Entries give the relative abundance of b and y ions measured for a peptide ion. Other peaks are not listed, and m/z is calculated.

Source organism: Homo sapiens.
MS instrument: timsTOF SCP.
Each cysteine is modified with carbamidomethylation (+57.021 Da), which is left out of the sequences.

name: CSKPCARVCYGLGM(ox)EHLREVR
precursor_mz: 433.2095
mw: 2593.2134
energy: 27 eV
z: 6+
mass: [248.070,274.187,403.230,405.241,430.697,469.762,480.231,543.280,571.790,641.778,670.289,672.415,809.474]
h: [10.2,85.6,43.2,86.4,80.5,97.5,93.2,52.5,19.5,100.0,61.0,66.9,16.9]
label: ["b2","y2","y3","y6^2","b7^2","y7^2","b8^2","y8^2","y9^2","b10^2","b11^2","y5","y6"]

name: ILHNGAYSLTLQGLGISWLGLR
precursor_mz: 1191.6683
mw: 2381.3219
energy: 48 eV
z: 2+
mass: [364.234,478.277,731.420,844.504,1311.706,1413.821]
h: [100.0,80.0,78.6,61.4,88.6,74.3]
label: ["b3","b4","y6","y7","b12","y13"]

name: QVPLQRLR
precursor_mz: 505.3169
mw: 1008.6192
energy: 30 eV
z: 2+
mass: [228.134,288.203,325.187,438.271,444.304,572.363,685.447,722.431,782.500,835.515,881.568]
h: [9.6,9.9,1.6,2.7,8.7,14.3,6.1,7.8,100.0,13.8,6.7]
label: ["b2","y2","b3","b4","y3","y4","y5","b6","y6","b7","y7"]

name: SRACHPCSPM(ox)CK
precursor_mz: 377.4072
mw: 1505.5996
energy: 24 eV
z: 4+
mass: [306.637,307.143,315.178,435.179,454.179,475.208,551.232,612.267]
h: [59.0,53.5,10.0,100.0,25.0,35.5,38.5,37.5]
label: ["b5^2","y2","b3","b7^2","y3","b4","y4","b5"]

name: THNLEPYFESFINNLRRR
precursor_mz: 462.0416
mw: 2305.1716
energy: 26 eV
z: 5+
mass: [239.114,353.157,414.749,466.241,544.825,588.341,807.929]
h: [73.8,61.9,81.0,56.0,71.4,92.9,100.0]
label: ["b2","b3","y6^2","b4","y8^2","y9^2","y12^2"]

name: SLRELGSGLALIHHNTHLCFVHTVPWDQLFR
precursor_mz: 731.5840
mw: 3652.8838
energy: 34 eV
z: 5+
mass: [322.187,400.717,435.271,457.259,481.248,563.330,581.306,605.861,656.373,674.391,678.357,742.920,743.405,799.942,800.426,850.466,864.436,909.461,913.510,961.489,984.547,1060.557,1097.631]
h: [39.2,70.6,100.0,72.0,95.1,39.9,29.4,49.0,52.4,36.4,73.4,26.6,49.7,84.6,73.4,45.5,7.0,77.6,69.9,61.5,25.2,34.3,37.1]
label: ["y2","b8^2","y3","b9^2","y7^2","y4","y9^2","b12^2","b6","b13^2","y5","b14^2","b7","b15^2","b8","b16^2","y6","y14^2","b9","y7","b10","y8","b11"]